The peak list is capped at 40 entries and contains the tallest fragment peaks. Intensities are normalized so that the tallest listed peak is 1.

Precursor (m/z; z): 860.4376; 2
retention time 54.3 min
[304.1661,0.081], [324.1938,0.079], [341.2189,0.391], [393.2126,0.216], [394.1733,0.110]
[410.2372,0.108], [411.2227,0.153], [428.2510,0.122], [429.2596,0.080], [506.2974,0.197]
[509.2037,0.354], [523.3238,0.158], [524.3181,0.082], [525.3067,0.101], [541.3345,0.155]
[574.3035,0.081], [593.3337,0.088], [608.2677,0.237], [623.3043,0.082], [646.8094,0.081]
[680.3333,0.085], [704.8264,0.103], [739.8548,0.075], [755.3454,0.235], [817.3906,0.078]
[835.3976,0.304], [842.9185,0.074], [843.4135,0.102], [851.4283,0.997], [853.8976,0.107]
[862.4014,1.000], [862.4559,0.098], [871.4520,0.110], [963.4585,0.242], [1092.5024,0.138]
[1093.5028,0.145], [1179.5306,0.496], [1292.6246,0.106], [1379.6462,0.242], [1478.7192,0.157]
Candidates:
1. QLVSLSEQNLVDCSGK (confidence 99%)
PTMs: none; Calculated monoisotopic mass: 1718.8509 Da; Share of listed intensity explained: 63%; Bond coverage: 10 of 15; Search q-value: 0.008; Residues whose order the peaks leave open: Q1-L2, N9-L10, C13-K16
Peak identities: 324.1938 is b3-NH3, 341.2189 is b3, 394.1733 is y4, 410.2372 is b4-H2O, 411.2227 is b4-NH3, 428.2510 is b4, 509.2037 is y5, 523.3238 is b5-H2O, 541.3345 is b5, 608.2677 is y6, 646.8094 is y12++, 739.8548 is y14++, 817.3906 is y8-H2O, 835.3976 is y8, 851.4283 is prec-H2O++, 963.4585 is y9, 1092.5024 is y10, 1093.5028 is y10 M+1, 1179.5306 is y11, 1292.6246 is y12, 1379.6462 is y13, 1478.7192 is y14

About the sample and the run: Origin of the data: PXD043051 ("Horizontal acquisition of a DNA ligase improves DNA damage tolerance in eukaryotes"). The biological source of the sample is Adineta vaga. Experimental condition: material: whole animal soluble protein extract. The digesting enzyme was trypsin. What were the spectra measured on? timsTOF Pro.